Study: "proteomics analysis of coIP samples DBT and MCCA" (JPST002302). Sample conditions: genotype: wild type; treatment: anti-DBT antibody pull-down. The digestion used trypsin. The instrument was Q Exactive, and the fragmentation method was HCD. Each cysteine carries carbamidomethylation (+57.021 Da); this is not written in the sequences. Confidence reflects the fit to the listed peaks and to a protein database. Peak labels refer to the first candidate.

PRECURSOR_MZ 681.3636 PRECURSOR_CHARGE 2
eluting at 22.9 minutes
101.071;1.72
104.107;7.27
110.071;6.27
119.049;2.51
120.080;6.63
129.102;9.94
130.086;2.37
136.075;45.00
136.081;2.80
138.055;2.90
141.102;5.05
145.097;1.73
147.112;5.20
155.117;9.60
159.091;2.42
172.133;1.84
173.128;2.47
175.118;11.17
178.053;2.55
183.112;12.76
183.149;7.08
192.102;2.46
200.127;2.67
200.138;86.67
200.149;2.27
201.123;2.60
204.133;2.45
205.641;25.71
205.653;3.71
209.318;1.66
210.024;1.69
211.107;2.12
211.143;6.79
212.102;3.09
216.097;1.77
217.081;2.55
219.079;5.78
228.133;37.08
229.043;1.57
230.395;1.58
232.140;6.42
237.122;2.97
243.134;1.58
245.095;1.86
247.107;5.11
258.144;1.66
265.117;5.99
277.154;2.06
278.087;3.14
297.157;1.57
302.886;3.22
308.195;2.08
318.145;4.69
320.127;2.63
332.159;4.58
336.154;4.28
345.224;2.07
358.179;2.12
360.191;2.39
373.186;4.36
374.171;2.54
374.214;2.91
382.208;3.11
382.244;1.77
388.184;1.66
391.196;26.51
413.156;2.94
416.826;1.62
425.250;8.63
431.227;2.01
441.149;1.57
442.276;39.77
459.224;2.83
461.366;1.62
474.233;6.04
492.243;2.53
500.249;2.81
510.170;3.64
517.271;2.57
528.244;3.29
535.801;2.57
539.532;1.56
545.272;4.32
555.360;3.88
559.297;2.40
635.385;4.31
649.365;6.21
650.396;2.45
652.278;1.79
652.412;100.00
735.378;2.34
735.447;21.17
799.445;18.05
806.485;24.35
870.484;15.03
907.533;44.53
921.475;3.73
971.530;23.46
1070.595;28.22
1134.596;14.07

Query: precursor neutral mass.
From (m/z − 1.00728) × 2 we get 1360.713 Da.

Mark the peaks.
652.41 y6, 200.14 a2, 136.08 imm(Y), 907.53 y9-CH4SO, 442.28 y4, 228.13 b2, 1070.60 y10-CH4SO, 391.20 b3, 806.49 y8-CH4SO, 971.53 y9, 735.45 y7-CH4SO, 799.45 y7, 870.48 y8, 1134.60 y10, 175.12 y1, 425.25 y4-NH3, 183.15 internal PL-CO, 211.14 internal PL, 232.14 y2, 649.37 precursor-CH4SO²⁺, 474.23 b4-H2O, 265.12 internal YT, 219.08 internal AM(ox), 247.11 internal YT-H2O, 318.15 internal YTA-H2O, 373.19 b3-H2O, 545.27 b5-H2O, 635.39 y6-NH3, 336.15 internal YTA, 555.36 y5, 237.12 internal YT-CO, 320.13 internal TAM(ox), 374.17 b3-NH3, 492.24 b4, 211.11 b2-NH3, 358.18 internal M(ox)PL, 308.20 internal PLP, 345.22 y3, 277.15 internal LY, 245.10 internal M(ox)P

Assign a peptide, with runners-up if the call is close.
NLYTAM(ox)PLPIGR 99%

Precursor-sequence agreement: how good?
Calculated m/z 681.3659 implies an error of -3.4 ppm.

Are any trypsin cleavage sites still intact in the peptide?
Zero missed sites.

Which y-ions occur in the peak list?
y1, y2, y3, y4, y5, y6, y7, y8, y9 and y10.